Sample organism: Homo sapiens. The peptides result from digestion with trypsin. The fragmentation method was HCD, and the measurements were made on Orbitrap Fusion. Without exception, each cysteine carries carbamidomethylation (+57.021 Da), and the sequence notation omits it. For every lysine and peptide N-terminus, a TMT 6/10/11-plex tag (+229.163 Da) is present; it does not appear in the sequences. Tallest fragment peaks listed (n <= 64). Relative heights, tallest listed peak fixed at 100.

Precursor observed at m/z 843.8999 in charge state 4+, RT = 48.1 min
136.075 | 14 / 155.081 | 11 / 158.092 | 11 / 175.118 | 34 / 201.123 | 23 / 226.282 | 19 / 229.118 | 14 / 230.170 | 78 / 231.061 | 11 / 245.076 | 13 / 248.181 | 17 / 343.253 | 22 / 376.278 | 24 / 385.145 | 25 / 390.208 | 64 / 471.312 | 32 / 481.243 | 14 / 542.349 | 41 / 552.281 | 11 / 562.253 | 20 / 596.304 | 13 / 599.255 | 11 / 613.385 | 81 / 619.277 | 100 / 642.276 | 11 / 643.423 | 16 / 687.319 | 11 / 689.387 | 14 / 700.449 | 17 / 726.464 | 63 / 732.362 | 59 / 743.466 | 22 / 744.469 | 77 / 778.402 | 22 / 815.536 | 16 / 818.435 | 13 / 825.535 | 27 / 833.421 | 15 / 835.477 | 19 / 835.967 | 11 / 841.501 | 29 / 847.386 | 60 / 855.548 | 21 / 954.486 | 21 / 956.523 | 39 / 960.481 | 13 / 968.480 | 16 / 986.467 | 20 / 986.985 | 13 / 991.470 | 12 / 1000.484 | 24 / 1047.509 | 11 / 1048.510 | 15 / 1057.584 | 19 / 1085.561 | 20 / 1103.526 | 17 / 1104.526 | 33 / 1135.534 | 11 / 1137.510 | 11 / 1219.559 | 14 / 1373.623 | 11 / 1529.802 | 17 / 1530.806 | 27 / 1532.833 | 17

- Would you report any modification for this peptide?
  Yes, it is modified: oxidation on M16 and deamidation on N20.

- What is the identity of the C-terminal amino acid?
  Arginine [R].

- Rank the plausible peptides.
  LQAALDDEEAGGRPAM[+15.9949]EPGN[+0.9840]GSLDLGGDSAGR (high, 90%); else LQAALDDEEAGGRP[+15.9949]AMEPGN[+0.9840]GSLDLGGDSAGR (very low, 5%)
Positional isomers that this scan does not fully resolve.

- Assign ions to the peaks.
  619.277 y7, 613.385 b4, 230.170 tag ion, 390.208 y4, 726.464 b5, 847.386 y9, 732.362 y8, 542.349 b3, 956.523 b7, 175.118 y1, 1104.526 y12, 471.312 b2, 841.501 b6, 1000.484 b17 2+, 201.123 internal SL, 343.253 b1, 778.402 b13 2+, 562.253 y6, 1085.561 b8, 229.118 internal LD, 1219.559 y13, 960.481 y10, 245.076 internal DE, 991.470 b17-H2O 2+, 687.319 y15 2+, 231.061 internal DD, 158.092 y1-NH3, 1373.623 y15, 1047.509 y11, 155.081 internal PG

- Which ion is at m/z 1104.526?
  The ion observed at m/z 1104.526 is y12. It represents the last 12 residues (GSLDLGGDSAGR), charge 1+.